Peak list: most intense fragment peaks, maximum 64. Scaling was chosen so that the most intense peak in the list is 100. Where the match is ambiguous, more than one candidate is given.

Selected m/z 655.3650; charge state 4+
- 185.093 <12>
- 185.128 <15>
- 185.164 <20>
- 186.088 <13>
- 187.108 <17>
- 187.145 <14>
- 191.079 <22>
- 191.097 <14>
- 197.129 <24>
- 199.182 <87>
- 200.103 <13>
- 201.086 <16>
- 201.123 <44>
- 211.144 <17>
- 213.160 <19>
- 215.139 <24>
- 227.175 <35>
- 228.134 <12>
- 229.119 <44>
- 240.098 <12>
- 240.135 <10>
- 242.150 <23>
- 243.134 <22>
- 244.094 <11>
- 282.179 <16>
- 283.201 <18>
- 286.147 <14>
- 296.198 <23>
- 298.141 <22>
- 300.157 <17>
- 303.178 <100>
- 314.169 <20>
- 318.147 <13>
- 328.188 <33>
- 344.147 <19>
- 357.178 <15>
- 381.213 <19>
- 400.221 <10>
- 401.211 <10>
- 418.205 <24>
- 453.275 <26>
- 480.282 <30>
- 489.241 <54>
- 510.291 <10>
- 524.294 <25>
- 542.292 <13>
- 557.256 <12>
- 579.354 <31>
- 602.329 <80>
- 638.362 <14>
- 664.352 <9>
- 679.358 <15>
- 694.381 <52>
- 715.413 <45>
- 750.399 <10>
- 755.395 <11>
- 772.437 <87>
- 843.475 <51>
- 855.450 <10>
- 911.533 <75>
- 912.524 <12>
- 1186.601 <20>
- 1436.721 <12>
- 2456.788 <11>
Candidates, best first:
- LIPSPVVVDISAGALDDLAGLLADQR, 0.90
Elemental formula: C116H196N30O38
Precursor mass error: -0.7 ppm
Explained intensity: 52%
Backbone bonds with an ion: 9 of 25
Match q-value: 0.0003
Matched peaks: 303.178 = y2, 418.205 = y3, 489.241 = y4, 602.329 = y5, 715.413 = y6, 772.437 = y7, 843.475 = y8, 1186.601 = y11, 227.175 = b2, 286.147 = y2-NH3, 755.395 = y7-NH3, 199.182 = a2, 200.103 = int. AGA, 242.150 = int. GAL, 296.198 = int. PVV, 300.157 = int. ALD, 328.188 = int. VDI, 344.147 = int. LDD, 357.178 = int. GALD, 381.213 = int. PSPV, 480.282 = int. PSPVV, 510.291 = int. PVVVD, 579.354 = int. PSPVVV

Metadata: Organism of origin: Streptomyces rimosus subsp. rimosus. Sample conditions: material: cells. The sample was digested using trypsin. These spectra were measured on Q Exactive HF. The software merged each recognised isotope cluster into one peak at charge 1.